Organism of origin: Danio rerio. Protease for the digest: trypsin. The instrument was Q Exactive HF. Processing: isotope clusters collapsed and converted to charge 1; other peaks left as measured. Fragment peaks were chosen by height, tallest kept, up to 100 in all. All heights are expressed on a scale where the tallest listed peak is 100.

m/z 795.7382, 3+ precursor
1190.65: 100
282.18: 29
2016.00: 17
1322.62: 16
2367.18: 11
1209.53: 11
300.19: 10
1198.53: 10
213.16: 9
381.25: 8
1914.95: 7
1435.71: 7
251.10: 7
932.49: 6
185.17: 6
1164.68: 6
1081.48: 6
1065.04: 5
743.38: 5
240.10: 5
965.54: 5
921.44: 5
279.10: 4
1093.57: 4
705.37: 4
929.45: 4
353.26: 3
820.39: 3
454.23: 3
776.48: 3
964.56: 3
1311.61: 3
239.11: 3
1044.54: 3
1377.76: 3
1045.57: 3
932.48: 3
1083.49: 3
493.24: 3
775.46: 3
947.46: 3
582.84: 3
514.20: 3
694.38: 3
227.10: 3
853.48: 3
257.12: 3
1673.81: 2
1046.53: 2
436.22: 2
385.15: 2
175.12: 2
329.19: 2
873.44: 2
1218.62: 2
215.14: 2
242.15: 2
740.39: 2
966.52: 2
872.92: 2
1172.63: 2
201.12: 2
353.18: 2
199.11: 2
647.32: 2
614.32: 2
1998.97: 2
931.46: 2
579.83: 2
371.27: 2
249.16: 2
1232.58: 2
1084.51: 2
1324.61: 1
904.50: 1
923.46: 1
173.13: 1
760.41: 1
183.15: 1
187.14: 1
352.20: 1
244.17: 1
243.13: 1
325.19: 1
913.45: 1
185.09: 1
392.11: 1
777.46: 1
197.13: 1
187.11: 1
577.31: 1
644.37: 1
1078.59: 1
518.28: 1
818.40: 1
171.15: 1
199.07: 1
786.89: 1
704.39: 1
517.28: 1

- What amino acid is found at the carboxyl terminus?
  That is arginine (R).

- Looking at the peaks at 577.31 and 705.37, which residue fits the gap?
  The observed gap, 128.06, agrees with the residue mass of glutamine (Q), 128.06.

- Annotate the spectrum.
  y(1) at 175.12; y(3) at 329.19; y(5) at 577.31; y(6) at 705.37; y(7) at 820.39; y(8) at 921.44; y(9) at 1081.48; y(10) at 1209.53; y(11) at 1322.62; y(12) at 1435.71; y(13)++ at 786.89; y(14) at 1673.81; y(15)++ at 872.92; y(17) at 1914.95; y(18) at 2016.00; y(19)++ at 1065.04; b(2) at 257.12; y(18)-NH3 at 1998.97; b(2)-H2O at 239.11; b(2)-NH3 at 240.10; b(3)-H2O at 352.20; b(4)-NH3 at 454.23; b(7)-H2O at 694.38; b(9)-H2O at 932.49; b(10)-H2O at 1045.57; b(11)-H2O++ at 579.83; int GIA at 242.15

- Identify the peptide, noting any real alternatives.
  {"QQLTGIATHILQC(+57.02)TDQTFGPR": "near certain"}

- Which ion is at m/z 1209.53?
  m/z 1209.53, ion y(10), the last 10 residues (QCTDQTFGPR), charge 1+.

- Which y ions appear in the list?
  y1, y3, y5, y6, y7, y8, y9, y10, y11, y12, y13, y14, y15, y17, y18 and y19.